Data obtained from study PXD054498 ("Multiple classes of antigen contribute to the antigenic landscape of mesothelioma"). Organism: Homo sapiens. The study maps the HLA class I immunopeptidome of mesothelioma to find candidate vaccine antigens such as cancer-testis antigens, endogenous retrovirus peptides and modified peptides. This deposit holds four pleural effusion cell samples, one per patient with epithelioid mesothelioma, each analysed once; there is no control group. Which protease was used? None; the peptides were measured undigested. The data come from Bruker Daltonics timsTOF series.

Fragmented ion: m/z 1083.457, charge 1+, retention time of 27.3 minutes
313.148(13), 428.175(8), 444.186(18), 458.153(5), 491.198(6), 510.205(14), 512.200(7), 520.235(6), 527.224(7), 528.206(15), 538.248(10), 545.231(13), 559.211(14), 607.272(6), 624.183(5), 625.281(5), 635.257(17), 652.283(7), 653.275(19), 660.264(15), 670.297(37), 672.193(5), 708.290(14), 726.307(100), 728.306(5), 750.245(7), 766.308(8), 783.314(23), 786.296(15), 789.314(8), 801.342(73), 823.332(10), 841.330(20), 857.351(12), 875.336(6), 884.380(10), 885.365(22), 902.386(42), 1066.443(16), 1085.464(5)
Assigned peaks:
528.206 → y4+
726.307 → y6+
841.330 → y7+
670.297 → b6+
801.342 → b7+
902.386 → b8+
510.205 → y4-H2O+
708.290 → y6-H2O+
823.332 → y7-H2O+
538.248 → b5-H2O+
652.283 → b6-H2O+
653.275 → b6-NH3+
884.380 → b8-H2O+
885.365 → b8-NH3+
1066.443 → p-NH3+
313.148 → internal PTN
428.175 → internal DPTN
444.186 → internal PTNM
545.231 → internal PTNMT
What it could be:
1) ELDPTNMTY (confidence 99%)
Molecular formula: C46H70N10O18S; Monoisotopic mass: 1082.4590 Da; Intensity explained: 71%; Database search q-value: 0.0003; Protein match: Stress-induced-phosphoprotein 1 (STIP1, P31948); Protein's organism: Homo sapiens; Observed mass: 1082.450 Da; Order not shown by the fragments: E1-L2, P4-T5